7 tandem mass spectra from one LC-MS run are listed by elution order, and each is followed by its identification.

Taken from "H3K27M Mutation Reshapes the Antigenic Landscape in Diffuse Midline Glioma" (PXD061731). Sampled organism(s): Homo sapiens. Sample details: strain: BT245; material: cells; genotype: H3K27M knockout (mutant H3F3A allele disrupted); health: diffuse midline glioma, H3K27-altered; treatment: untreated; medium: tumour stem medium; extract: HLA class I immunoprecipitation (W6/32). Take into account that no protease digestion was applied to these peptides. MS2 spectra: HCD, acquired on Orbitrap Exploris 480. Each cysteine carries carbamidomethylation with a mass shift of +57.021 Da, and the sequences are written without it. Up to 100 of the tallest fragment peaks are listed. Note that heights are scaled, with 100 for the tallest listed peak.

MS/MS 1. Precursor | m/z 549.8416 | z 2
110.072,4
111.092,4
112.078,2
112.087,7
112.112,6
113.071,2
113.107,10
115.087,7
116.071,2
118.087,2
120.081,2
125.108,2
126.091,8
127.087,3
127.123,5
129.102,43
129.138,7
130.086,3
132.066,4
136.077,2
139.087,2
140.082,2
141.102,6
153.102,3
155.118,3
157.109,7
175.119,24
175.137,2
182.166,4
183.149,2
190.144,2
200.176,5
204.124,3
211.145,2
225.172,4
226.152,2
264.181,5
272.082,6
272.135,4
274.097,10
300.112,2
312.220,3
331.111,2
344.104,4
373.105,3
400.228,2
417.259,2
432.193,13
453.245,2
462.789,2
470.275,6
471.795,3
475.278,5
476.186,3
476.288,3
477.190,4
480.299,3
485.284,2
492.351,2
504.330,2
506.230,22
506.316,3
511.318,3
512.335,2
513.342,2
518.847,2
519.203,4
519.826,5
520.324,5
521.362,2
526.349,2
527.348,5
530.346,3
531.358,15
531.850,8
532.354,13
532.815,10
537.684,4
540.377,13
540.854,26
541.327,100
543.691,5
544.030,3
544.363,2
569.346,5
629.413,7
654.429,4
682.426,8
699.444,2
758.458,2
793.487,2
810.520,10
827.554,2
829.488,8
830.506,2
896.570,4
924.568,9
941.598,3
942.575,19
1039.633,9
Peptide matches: {"RLAEVIKNR": "99%"}
Annotation: precursor-NH3++ at 541.327; y1 at 175.119; y8 at 942.575; b7 at 810.520; b8 at 924.568; b6 at 682.426; y7 at 829.488; y1-H2O at 157.109; y5 at 629.413; imm(R-NH3) at 112.087; b4 at 470.275; b5 at 569.346; y2-NH3 at 272.135; a8 at 896.570; y8++ at 471.795; y4 at 530.346; b8++ at 462.789; b7-NH3 at 793.487; y3 at 417.259; y3-NH3 at 400.228; y6 at 758.458; b4-NH3 at 453.245; y4-H2O at 512.335

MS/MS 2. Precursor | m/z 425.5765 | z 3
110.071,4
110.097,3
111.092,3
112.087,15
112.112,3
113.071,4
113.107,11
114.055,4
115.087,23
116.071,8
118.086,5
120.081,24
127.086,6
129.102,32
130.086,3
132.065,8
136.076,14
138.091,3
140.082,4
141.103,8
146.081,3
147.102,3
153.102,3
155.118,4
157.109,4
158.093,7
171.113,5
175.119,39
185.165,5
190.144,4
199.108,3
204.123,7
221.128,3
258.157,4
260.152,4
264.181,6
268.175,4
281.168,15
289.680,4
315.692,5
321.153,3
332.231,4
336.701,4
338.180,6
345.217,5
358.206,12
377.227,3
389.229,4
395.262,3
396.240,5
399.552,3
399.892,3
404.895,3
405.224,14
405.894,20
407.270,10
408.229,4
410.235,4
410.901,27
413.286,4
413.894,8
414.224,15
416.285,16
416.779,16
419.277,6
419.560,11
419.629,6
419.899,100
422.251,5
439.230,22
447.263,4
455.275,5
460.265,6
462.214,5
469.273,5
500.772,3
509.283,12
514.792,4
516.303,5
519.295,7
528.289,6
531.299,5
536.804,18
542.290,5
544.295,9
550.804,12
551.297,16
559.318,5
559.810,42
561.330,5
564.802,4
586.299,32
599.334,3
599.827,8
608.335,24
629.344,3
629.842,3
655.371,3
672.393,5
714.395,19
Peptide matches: {"RTFRKFTYR": "99%"}
Annotation: precursor-NH3+++ at 419.899; y8++ at 559.810; y1 at 175.119; y4 at 586.299; imm(F) at 120.081; y3 at 439.230; y5 at 714.395; y8-NH3++ at 551.297; b4++ at 281.168; imm(R-NH3) at 112.087; b3 at 405.224; imm(Y) at 136.076; b8++ at 550.804; y7++ at 509.283; b4-NH3 at 544.295; y1-NH3 at 158.093; y2 at 338.180; b7-H2O++ at 460.265; b8-NH3++ at 542.290; b7++ at 469.273; b5-NH3 at 672.393; b4 at 561.330; b5++ at 345.217; y1-H2O at 157.109; b2 at 258.157; b6-NH3++ at 410.235; b5-NH3++ at 336.701; y7-NH3++ at 500.772; a3 at 377.227; y2-NH3 at 321.153

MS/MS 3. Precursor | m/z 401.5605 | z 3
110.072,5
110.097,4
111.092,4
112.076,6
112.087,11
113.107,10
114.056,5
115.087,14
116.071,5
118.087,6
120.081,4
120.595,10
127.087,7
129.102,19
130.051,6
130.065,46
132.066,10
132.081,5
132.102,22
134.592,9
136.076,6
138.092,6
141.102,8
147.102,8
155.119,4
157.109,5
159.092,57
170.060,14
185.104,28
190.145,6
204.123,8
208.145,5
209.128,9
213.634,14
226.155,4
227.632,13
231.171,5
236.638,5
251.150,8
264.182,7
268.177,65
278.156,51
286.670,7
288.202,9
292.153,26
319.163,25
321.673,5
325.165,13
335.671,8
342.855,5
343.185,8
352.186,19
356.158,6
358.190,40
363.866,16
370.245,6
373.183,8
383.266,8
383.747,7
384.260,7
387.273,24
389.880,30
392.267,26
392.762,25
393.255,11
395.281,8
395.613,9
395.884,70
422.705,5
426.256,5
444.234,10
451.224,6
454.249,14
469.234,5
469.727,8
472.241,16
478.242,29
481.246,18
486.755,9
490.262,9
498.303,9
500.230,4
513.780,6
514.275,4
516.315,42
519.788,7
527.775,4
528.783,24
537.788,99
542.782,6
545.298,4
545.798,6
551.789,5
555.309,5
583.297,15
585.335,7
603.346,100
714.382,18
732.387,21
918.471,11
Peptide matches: {"KRWESERVL": "99%"}
Annotation: y5 at 603.346; y8++ at 537.788; precursor-NH3+++ at 395.884; b2-NH3 at 268.177; imm(W) at 159.092; y4 at 516.315; b7-NH3++ at 478.242; b4-NH3++ at 292.153; y3 at 387.273; y8-H2O++ at 528.783; y1 at 132.102; y6 at 732.387; y6-H2O at 714.382; b4-NH3 at 583.297; b3-NH3++ at 227.632; y7 at 918.471; imm(R-NH3) at 112.087; b7++ at 486.755; b2-NH3++ at 134.592; y4-H2O at 498.303; b5-NH3++ at 335.671; int(SER) at 373.183; y5-H2O at 585.335; y3-NH3 at 370.245; y7-NH3++ at 451.224; y2 at 231.171; b8-NH3++ at 527.775

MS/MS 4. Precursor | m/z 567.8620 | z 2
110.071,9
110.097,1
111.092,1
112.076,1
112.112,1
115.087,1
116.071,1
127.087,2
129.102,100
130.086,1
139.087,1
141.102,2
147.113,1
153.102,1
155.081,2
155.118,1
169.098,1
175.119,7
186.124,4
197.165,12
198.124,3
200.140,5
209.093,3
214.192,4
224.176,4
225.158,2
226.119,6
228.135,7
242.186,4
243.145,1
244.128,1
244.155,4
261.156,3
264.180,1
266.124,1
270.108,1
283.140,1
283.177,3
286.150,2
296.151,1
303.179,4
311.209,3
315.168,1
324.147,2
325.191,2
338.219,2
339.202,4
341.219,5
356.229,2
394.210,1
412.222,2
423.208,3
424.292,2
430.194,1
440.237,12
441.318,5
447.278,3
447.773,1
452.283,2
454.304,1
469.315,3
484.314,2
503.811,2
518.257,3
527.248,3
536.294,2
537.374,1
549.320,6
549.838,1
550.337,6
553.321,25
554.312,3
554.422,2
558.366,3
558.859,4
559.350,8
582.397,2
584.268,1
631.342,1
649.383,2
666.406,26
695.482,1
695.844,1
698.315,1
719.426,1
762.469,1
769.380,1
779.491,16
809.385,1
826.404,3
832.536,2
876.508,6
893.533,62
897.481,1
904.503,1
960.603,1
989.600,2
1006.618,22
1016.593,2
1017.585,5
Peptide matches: {"KINLIIHQR": "99%"}
Annotation: y7 at 893.533; y5 at 666.406; y4 at 553.321; y8 at 1006.618; y6 at 779.491; y3 at 440.237; imm(H) at 110.071; precursor-NH3++ at 559.350; int(IN) at 228.135; y1 at 175.119; y7-NH3 at 876.508; int(INL) at 341.219; int(IN-CO) at 200.140; a4 at 441.318; b3-NH3 at 339.202; precursor-H2O++ at 558.859; y2 at 303.179; b2-H2O at 224.176; b2 at 242.186; a2 at 214.192; b4 at 469.315; y3-NH3 at 423.208; y8++ at 503.811; y8-NH3 at 989.600; b5 at 582.397; b3 at 356.229; b2-NH3 at 225.158; b4-NH3 at 452.283; b3-H2O at 338.219; y5-NH3++ at 325.191; b7 at 832.536; y4-NH3 at 536.294; y5-NH3 at 649.383; y2-NH3 at 286.150; b6 at 695.482; int(INLI) at 454.304; y6-NH3 at 762.469; int(HQ) at 266.124; b8 at 960.603

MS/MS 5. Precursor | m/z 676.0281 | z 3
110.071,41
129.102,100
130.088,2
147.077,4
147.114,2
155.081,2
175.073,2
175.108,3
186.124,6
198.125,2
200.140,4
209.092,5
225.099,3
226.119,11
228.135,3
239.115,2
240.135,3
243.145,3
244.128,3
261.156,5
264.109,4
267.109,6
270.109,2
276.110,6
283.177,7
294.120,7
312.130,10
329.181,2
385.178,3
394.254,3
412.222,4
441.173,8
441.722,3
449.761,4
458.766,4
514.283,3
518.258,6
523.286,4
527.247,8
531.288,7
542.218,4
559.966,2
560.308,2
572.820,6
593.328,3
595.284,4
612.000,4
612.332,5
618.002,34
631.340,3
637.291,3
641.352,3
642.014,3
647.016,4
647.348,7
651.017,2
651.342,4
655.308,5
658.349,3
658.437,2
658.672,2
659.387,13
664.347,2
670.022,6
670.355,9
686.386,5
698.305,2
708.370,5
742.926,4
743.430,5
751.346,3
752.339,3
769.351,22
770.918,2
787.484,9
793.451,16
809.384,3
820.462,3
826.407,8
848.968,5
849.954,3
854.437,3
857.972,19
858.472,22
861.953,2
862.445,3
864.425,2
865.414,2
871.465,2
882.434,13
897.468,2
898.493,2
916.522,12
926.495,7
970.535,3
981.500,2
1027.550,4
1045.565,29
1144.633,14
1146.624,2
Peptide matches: {"SSHETLNIVEEKKRAEVG": "99%"}
Annotation: imm(H) at 110.071; y16+++ at 618.002; y9 at 1045.565; b7 at 769.351; y15++ isotope at 858.472; y15++ at 857.972; y14++ at 793.451; y10 at 1144.633; y6 at 659.387; b8 at 882.434; y8 at 916.522; b3 at 312.130; precursor-NH3+++ at 670.355; y7 at 787.484; b4 at 441.173; y5 at 531.288; b3-H2O at 294.120; y17+++ isotope at 647.348; int(HE) at 267.109; precursor-H2O+++ at 670.022; y10++ at 572.820; y13++ isotope at 743.430; b6 at 655.308; y12++ at 686.386; y15-H2O++ at 848.968; y13++ at 742.926; b5 at 542.218; y17+++ at 647.016; a2 at 147.077; y8++ at 458.766; y9++ at 523.286; y9-H2O at 1027.550; int(LN-CO) at 200.140; y8-H2O++ at 449.761; int(LN) at 228.135; b7-H2O at 751.346; int(SH) at 225.099; b6-H2O at 637.291; b7++ at 385.178; a8 at 854.437; y2 at 175.108; y9-H2O++ at 514.283; b8++ at 441.722; b9 at 981.500; b15++ at 861.953; b8-NH3 at 865.414; b8-H2O at 864.425; int(HE-CO) at 239.115; b2 at 175.073; int(TLN) at 329.181

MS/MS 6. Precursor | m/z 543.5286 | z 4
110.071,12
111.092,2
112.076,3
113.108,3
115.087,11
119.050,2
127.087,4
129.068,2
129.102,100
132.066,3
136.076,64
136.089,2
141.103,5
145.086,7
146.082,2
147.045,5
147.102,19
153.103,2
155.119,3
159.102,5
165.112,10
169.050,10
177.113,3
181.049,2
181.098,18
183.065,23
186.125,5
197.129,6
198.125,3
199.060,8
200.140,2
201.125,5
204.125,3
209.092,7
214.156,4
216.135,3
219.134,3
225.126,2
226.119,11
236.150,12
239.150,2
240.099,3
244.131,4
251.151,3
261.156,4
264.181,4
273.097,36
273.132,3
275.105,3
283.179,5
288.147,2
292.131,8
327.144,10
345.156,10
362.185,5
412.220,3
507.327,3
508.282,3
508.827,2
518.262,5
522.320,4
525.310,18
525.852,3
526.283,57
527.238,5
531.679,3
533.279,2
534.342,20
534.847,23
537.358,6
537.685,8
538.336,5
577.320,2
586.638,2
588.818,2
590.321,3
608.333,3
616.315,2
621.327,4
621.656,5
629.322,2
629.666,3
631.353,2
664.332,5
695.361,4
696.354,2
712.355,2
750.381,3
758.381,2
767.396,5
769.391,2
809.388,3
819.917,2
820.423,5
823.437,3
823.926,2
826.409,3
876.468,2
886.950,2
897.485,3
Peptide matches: {"YQQLEDDKLSQKSSSSKLS": "90%"}
Annotation: imm(Y) at 136.076; y3-H2O++ at 165.112; b2 at 292.131; y2-H2O at 201.125; y7 at 695.361; y5++ at 261.156; y6-H2O at 590.321; y8 at 823.437; b2-NH3 at 275.105; y6 at 608.333; y2 at 219.134; y12-H2O++ at 631.353; y15++ at 819.917; y16++ at 876.468; b4 at 533.279

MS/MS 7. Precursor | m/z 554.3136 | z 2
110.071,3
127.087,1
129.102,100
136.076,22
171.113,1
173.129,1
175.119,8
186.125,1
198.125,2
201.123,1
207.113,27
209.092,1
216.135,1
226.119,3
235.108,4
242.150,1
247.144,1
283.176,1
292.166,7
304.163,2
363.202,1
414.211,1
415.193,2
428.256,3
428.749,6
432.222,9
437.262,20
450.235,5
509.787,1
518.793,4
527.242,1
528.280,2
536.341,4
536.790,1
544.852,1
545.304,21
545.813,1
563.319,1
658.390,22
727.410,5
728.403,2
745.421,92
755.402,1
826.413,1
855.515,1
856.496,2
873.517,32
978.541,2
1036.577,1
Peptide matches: {"AYKSILQER": "99%"}
Annotation: y6 at 745.421; y7 at 873.517; a2 at 207.113; imm(Y) at 136.076; y5 at 658.390; y4 at 545.304; y7++ at 437.262; y3 at 432.222; y1 at 175.119; int(YK) at 292.166; y7-NH3++ at 428.749; b4 at 450.235; y6-H2O at 727.410; y8++ at 518.793; b2 at 235.108; y7-H2O++ at 428.256; y7-NH3 at 856.496; y4-NH3 at 528.280; y2 at 304.163; y3-NH3 at 415.193; int(KS-H2O) at 198.125; b3 at 363.202; y8 at 1036.577; y8-H2O++ at 509.787; int(KS) at 216.135; y3-H2O at 414.211; b5 at 563.319; int(SI) at 201.123; int(SI-CO) at 173.129; int(LQ) at 242.150